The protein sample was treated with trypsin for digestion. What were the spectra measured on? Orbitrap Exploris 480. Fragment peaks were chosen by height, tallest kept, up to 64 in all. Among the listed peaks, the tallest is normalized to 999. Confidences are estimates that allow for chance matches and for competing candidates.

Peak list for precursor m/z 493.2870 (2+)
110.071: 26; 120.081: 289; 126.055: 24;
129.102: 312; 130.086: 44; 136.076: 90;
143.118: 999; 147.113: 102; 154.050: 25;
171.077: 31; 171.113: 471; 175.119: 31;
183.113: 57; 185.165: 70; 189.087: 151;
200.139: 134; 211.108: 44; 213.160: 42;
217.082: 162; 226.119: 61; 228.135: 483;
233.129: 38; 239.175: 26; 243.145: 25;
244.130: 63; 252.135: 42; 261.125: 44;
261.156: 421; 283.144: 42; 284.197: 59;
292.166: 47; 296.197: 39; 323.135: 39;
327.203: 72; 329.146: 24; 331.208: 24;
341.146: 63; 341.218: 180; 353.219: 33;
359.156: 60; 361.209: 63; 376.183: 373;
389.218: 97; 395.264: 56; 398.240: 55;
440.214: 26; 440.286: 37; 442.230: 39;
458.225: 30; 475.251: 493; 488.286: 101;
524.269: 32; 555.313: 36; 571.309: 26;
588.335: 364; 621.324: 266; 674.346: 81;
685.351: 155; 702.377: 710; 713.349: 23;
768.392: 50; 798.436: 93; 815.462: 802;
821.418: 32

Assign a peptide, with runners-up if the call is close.
#1 AVLNIVDNK: near certain

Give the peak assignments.
129.102 -> y1-H2O; 130.086 -> y1-NH3; 143.118 -> a2; 147.113 -> y1; 171.113 -> b2; 185.165 -> VL-CO internal; 200.139 -> LN-CO internal; 213.160 -> VL internal; 228.135 -> LN internal; 243.145 -> y2-H2O; 244.130 -> y2-NH3; 261.156 -> y2; 284.197 -> b3; 327.203 -> VLN internal; 329.146 -> VDN internal; 341.218 -> LNI internal; 359.156 -> y3-NH3; 376.183 -> y3; 398.240 -> b4; 440.286 -> VLNI internal; 442.230 -> NIVD internal; 458.225 -> y4-NH3; 475.251 -> y4; 571.309 -> y5-NH3; 588.335 -> y5; 685.351 -> y6-NH3; 702.377 -> y6; 798.436 -> y7-NH3; 815.462 -> y7

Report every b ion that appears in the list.
b2, b3 and b4.

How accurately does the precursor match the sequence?
Computed m/z 493.2875, giving -1.0 ppm error.